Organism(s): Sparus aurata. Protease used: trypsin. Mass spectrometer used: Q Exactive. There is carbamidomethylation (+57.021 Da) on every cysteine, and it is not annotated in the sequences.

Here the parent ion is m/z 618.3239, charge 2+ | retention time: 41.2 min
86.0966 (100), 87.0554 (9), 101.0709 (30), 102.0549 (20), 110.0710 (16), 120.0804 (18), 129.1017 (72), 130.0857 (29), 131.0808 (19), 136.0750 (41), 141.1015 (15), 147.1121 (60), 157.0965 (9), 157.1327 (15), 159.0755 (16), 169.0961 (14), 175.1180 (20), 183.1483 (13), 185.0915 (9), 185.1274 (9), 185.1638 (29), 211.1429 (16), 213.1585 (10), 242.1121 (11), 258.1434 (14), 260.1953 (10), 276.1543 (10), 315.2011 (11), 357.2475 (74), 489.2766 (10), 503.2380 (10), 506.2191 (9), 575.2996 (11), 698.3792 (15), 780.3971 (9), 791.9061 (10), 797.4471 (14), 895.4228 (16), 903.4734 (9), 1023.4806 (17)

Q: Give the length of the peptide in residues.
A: Length: 10 residues.

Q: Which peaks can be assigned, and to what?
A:
m/z 175.1180: y1
m/z 489.2766: y4
m/z 780.3971: y6
m/z 895.4228: y7
m/z 1023.4806: y8
m/z 213.1585: b2
m/z 503.2380: y8-18^2
m/z 185.1638: a2
m/z 506.2191: int. VQDY
m/z 86.0966: Imm-L/I
m/z 87.0554: Imm-N
m/z 101.0709: Imm-Q
m/z 136.0750: Imm-Y

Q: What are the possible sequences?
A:
  LVQDYQSLNR, 0.99